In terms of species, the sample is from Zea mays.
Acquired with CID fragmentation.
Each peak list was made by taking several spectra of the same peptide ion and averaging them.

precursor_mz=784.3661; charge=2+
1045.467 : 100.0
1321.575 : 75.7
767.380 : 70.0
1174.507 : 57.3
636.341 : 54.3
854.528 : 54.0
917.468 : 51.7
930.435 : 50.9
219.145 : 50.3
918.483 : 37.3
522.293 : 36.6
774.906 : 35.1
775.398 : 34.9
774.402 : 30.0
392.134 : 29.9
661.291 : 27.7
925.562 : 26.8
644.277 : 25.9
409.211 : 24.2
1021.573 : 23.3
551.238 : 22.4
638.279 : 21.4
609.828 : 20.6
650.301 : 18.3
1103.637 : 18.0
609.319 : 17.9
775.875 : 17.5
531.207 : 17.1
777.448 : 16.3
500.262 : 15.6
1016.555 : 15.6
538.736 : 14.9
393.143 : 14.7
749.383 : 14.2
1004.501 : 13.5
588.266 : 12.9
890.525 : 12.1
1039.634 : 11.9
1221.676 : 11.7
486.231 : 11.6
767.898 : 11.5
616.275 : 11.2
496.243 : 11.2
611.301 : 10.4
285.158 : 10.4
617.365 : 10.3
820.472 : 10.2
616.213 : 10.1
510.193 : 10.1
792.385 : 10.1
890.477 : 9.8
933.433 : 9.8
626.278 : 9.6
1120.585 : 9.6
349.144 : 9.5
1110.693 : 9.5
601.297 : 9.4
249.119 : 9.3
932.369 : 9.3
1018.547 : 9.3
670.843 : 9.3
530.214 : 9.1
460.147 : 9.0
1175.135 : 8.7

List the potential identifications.
FVFEDYMNLYAR (0.99)

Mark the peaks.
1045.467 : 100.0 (y8)
1321.575 : 75.7 (y10)
767.380 : 70.0 (y6)
1174.507 : 57.3 (y9)
636.341 : 54.3 (y5)
854.528 : 54.0 (?)
917.468 : 51.7 (?)
930.435 : 50.9 (y7)
219.145 : 50.3 (a2)
918.483 : 37.3 (?)
522.293 : 36.6 (y4)
774.906 : 35.1 (?)
775.398 : 34.9 (?)
774.402 : 30.0 (?)
392.134 : 29.9 (?)
661.291 : 27.7 (y10^2+)
925.562 : 26.8 (?)
644.277 : 25.9 (?)
409.211 : 24.2 (y3)
1021.573 : 23.3 (?)
551.238 : 22.4 (?)
638.279 : 21.4 (b5)
609.828 : 20.6 (?)
650.301 : 18.3 (?)
1103.637 : 18.0 (?)
609.319 : 17.9 (?)
775.875 : 17.5 (?)
531.207 : 17.1 (?)
777.448 : 16.3 (?)
500.262 : 15.6 (?)
1016.555 : 15.6 (?)
538.736 : 14.9 (?)
393.143 : 14.7 (?)
749.383 : 14.2 (?)
1004.501 : 13.5 (?)
588.266 : 12.9 (?)
890.525 : 12.1 (?)
1039.634 : 11.9 (?)
1221.676 : 11.7 (?)
486.231 : 11.6 (?)
767.898 : 11.5 (?)
616.275 : 11.2 (?)
496.243 : 11.2 (?)
611.301 : 10.4 (?)
285.158 : 10.4 (?)
617.365 : 10.3 (?)
820.472 : 10.2 (?)
616.213 : 10.1 (?)
510.193 : 10.1 (?)
792.385 : 10.1 (?)
890.477 : 9.8 (?)
933.433 : 9.8 (?)
626.278 : 9.6 (?)
1120.585 : 9.6 (?)
349.144 : 9.5 (?)
1110.693 : 9.5 (?)
601.297 : 9.4 (?)
249.119 : 9.3 (?)
932.369 : 9.3 (b7)
1018.547 : 9.3 (?)
670.843 : 9.3 (?)
530.214 : 9.1 (?)
460.147 : 9.0 (?)
1175.135 : 8.7 (?)

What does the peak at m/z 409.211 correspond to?
m/z 409.211 is labelled y3, which refers to the last 3 residues (YAR), charge 1+.

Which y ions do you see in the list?
y3, y4, y5, y6, y7, y8, y9 and y10.

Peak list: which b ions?
b5 and b7.